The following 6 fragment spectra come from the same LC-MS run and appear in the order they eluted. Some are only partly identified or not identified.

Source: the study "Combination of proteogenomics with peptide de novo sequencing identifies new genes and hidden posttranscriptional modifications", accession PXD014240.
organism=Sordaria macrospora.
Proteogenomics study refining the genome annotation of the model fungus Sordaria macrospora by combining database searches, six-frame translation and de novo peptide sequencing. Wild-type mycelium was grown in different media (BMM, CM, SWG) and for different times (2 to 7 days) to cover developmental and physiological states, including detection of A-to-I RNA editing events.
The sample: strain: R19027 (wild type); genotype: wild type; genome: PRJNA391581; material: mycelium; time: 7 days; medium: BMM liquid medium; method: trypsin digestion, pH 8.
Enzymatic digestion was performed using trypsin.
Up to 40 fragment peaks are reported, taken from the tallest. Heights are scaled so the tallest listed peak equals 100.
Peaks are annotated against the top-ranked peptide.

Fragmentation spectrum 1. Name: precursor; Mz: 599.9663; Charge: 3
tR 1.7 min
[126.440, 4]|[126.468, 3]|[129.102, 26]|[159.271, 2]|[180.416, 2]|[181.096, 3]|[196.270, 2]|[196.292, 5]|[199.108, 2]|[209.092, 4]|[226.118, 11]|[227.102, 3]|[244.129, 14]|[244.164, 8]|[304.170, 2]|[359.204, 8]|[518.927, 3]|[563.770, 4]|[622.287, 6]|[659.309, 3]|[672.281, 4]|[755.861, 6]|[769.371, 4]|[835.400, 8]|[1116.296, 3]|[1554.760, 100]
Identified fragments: 359.204 y3 +PSR | 659.309 y6 +GNE | 622.287 y11^2 | 1554.760 y14 +PTL | 518.927 y14^3 | 835.400 y15^2 +D | 244.129 b2 +KD | 769.371 y14-17^2 | 226.118 b2-18 | 227.102 b2-17 | 181.096 int(PT-18) | 199.108 int(PT)
Candidate: KDPTLPAKEHGNEPSR plus a sodium ion in place of a proton (+21.982 Da), site not determined (prob. 40%)

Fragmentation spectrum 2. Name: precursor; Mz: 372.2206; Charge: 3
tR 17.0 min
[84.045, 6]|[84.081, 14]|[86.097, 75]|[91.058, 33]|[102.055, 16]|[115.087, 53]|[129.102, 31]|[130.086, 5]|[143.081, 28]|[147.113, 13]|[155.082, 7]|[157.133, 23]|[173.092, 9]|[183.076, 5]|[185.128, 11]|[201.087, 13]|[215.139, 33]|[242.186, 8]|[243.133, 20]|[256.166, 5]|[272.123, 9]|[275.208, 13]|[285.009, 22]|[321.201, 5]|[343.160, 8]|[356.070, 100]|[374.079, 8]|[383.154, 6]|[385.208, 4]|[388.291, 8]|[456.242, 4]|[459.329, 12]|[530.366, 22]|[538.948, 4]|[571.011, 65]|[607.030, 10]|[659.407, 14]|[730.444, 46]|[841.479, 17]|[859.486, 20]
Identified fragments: 147.113 y1 +K | 388.291 y3 +K[+42.0470]A | 459.329 y4 +A | 530.366 y5 +A | 730.444 y7 +EA | 859.486 y8 +E | 185.128 b2 +AL | 256.166 b3 +A | 385.208 b4 +E | 129.102 y1-18 | 130.086 y1-17 | 841.479 y8-18 | 157.133 a2 | 272.123 int(EAA) | 343.160 int(EAAA) | 84.045 imm(E-18) | 84.081 imm(K-17) | 86.097 imm(L/I) | 102.055 imm(E)
Candidate: ALAEEAAAK[+42.0470]AK (prob. 75%)

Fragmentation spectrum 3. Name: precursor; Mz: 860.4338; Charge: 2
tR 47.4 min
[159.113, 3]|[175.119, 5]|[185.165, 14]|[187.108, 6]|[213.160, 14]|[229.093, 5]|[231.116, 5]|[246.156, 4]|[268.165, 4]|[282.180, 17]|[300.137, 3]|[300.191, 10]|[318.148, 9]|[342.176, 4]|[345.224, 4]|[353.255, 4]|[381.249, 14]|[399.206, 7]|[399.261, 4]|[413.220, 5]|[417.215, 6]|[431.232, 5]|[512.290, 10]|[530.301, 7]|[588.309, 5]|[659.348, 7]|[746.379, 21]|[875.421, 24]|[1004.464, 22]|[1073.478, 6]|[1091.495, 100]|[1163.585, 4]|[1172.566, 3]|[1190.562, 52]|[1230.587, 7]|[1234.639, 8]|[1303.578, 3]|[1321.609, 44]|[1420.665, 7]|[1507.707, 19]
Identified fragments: 175.119 y1 +R | 246.156 y2 +A | 345.224 y3 +V | 588.309 y5 +NE | 659.348 y6 +A | 746.379 y7 +S | 875.421 y8 +E | 1004.464 y9 +E | 1091.495 y10 +S | 1190.562 y11 +V | 1321.609 y12 +M | 1420.665 y13 +V | 1507.707 y14 +S | 213.160 b2 +LV | 300.191 b3 +S | 399.261 b4 +V | 530.301 b5 +M | 1073.478 y10-18 | 282.180 b3-18 | 381.249 b4-18 | 512.290 b5-18 | 185.165 a2 | 159.113 int(VS-28) | 187.108 int(VS) | 231.116 int(VM) | 300.137 int(SVM-18) | 318.148 int(SVM) | 417.215 int(VSVM)
Candidate: LVSVMVSEESANEVAR (prob. 99%)
Precursor mass error: +1.2 ppm; Protein match: DJ-1/PfpI domain-containing protein (SMACR_00892, A0A8S8ZPG9); Taxon: Sordaria macrospora; Order not shown by the fragments: L1-V2, N12-E13

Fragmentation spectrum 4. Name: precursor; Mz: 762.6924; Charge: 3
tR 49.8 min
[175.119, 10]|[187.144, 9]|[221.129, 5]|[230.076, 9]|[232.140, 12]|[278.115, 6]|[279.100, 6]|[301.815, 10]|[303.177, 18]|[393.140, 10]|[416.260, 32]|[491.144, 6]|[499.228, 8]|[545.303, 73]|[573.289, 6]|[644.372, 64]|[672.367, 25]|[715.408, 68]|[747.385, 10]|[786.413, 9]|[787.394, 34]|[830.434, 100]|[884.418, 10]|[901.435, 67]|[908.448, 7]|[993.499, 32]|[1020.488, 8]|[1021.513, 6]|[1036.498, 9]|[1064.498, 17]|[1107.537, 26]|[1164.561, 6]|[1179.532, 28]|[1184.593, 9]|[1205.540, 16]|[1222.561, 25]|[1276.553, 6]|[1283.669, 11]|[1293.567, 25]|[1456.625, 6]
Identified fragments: 175.119 y1 +R | 232.140 y2 +G | 303.177 y3 +A | 416.260 y4 +L | 545.303 y5 +E | 644.372 y6 +V | 715.408 y7 +A | 830.434 y8 +D | 993.499 y9 +Y | 1107.537 y10 +N | 1222.561 y11 +D | 672.367 b6 | 787.394 b7 +N[+0.9840] | 901.435 b8 +N | 1064.498 b9 +Y | 1179.532 b10 +D | 1293.567 b11 +N | 1456.625 b12 +Y | 1205.540 y11-17 | 187.144 a2 | 1036.498 a9 | 230.076 int(N[+0.9840]N) | 278.115 int(NY) | 393.140 int(N[+0.9840]NY)
Candidate: TLRDSVN[+0.9840]NYDNYDAVELAGR (prob. 75%); alternatively TLRDSVNN[+0.9840]YDNYDAVELAGR (prob. 25%)
The fragments leave the site open.
Protein match: Clathrin heavy chain (SMACR_05963, A0A8S8ZQY1); Taxon: Sordaria macrospora

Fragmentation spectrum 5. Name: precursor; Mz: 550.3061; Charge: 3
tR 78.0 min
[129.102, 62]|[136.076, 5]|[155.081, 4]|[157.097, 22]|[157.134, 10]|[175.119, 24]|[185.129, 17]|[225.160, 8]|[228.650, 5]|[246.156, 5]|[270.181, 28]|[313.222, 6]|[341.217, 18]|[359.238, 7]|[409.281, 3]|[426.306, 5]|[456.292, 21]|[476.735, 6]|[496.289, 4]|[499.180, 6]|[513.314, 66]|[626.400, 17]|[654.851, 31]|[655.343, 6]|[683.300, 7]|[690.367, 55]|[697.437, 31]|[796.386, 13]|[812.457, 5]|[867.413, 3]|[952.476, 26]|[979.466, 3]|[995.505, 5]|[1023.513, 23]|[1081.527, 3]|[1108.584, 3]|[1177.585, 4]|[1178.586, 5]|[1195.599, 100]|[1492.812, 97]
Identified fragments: 175.119 y1 +R | 246.156 y2 +A | 359.238 y3 +I | 456.292 y4 +P | 228.650 y4^2 | 513.314 y5 +G | 626.400 y6 +I | 697.437 y7 +A | 1195.599 y11 | 654.851 y12^2 +L | 690.367 y13^2 +A | 1492.812 y14 +L | 157.097 b2 +GV | 270.181 b3 +L | 341.217 b4 +A | 952.476 b9 | 1023.513 b10 +A | 496.289 y5-17 | 1081.527 y10-17 | 1178.586 y11-17 | 129.102 a2 | 313.222 a4 | 155.081 int(GP) | 157.134 int(LA-28) | 185.129 int(LA) | 499.180 int(PTYD[+21.9819]) | 683.300 int(PTYD[+21.9819]AI) | 136.076 imm(Y)
Candidate: GVLALPTYDAIGPIAR plus a sodium ion in place of a proton (+21.982 Da), site not determined (prob. 90%)
Protein match: Amidase domain-containing protein (SMACR_07005, A0A8S8ZT19); Taxon: Sordaria macrospora

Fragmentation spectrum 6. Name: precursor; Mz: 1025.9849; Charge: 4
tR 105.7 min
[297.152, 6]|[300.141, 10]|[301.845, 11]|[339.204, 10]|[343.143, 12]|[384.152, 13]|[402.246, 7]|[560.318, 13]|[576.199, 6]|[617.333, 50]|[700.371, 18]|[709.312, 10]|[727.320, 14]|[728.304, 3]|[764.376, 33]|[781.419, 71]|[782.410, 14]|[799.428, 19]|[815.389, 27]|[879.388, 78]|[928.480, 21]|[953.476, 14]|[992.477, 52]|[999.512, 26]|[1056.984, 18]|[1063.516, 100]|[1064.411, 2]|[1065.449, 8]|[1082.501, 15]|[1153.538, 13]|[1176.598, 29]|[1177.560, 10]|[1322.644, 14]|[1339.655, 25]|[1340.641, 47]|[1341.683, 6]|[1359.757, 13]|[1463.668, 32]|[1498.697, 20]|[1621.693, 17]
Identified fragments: 402.246 y3 +NLR | 560.318 y5 +GT | 617.333 y6 +G | 764.376 y7 +M[+15.9949] | 879.388 y8 +D | 992.477 y9 +L | 1063.516 y10 +A | 1176.598 y11 +L | 799.428 b9 | 1339.655 b14 | 700.371 y7-64 | 928.480 y9-64 | 999.512 y10-64 | 339.204 b4-18 | 781.419 b9-18 | 782.410 b9-17 | 1322.644 b14-17 | 343.143 int(PMN) | 384.152 int(PDGN) | 727.320 int(PMNPTW)
Candidate: GLSVQGGSIPMNPTWVMSFPDGNETGTYLALDM[+15.9949]GGTNLR at M+1 (prob. 40%); alternatively GLSVQGGSIPMN[+0.9840]PTWVMSFPDGNETGTYLALDM[+15.9949]GGTNLR (prob. 40%); alternatively GLSVQGGSIPMNPTWVMSFPDGN[+0.9840]ETGTYLALDM[+15.9949]GGTNLR (prob. 10%)
The 1 Da shift has two readings: isotope or deamidation.
Protein match: Phosphotransferase (SMACR_05818, A0A8S8ZJH6); Taxon: Sordaria macrospora